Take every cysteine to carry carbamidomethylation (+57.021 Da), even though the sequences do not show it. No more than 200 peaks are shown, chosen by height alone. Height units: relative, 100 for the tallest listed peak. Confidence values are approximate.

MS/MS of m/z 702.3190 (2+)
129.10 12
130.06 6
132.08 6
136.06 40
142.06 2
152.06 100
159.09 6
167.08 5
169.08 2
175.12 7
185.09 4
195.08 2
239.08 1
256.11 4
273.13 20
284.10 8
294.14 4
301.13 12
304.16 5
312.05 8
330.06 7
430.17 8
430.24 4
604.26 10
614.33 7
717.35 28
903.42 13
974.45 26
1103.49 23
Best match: NWEAADLGNEER
Confidence: highly likely, 90%
Other possibilities: none
Modifications: none
Elemental formula: C58H86N18O23
Calculated mass: 1402.6113 Da
Precursor error: +8.6 ppm
Matched intensity: 43%
Backbone bonds with an ion: 7 of 11
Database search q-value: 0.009
Protein's organism: Homo sapiens
Observed mass: 1402.623 Da
Termini: one end was not made by the enzyme
Order not shown by the fragments: N1-W2, A5-D6, G8-E10
What each peak is: 175.12: y1, 304.16: y2, 604.26: y5, 717.35: y6, 903.42: y8, 974.45: y9, 1103.49: y10, 301.13: b2, 430.17: b3, 284.10: b2-17, 273.13: a2, 159.09: W immonium

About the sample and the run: The biological source of the sample is Homo sapiens. Sample conditions: material: cancer cell line. The digesting enzyme was trypsin. The spectra were recorded on Q Exactive Plus.